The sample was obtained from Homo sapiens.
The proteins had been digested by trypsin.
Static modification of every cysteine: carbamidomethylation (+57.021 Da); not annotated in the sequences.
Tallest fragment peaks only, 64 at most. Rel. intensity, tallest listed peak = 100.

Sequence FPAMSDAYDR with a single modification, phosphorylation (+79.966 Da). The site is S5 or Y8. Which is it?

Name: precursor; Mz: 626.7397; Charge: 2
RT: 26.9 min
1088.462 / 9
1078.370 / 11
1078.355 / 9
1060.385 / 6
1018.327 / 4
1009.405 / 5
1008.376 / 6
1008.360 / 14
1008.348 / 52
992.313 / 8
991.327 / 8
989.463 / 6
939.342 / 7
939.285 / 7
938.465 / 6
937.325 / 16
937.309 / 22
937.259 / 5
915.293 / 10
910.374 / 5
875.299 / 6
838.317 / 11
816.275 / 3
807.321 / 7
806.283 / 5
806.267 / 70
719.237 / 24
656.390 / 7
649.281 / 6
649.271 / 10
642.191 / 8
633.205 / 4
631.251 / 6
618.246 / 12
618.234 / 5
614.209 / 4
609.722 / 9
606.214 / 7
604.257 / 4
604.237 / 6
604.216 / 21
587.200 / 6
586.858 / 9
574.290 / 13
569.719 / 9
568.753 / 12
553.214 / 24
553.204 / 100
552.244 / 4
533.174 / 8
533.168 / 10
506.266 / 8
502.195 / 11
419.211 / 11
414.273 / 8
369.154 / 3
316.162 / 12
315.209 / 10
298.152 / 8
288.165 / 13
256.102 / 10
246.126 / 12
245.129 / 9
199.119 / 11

ion(s): y3 at 533.174, y4 at 604.216 and y5 at 719.237 | fits: Y8 | does not fit: S5. Result: site Y8, FPAMSDAY(ph)DR.

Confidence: secure
Annotated peaks:
b2: 245.129
b3-H2O: 298.152
b3: 316.162
int(PAMSD): 502.195
y3: 533.174
y9 2+: 553.204
y4: 604.216
b6-H2O: 631.251
y5: 719.237
y6: 806.267
y7: 937.309
y8-NH3: 991.327
y8: 1008.348
b9: 1078.355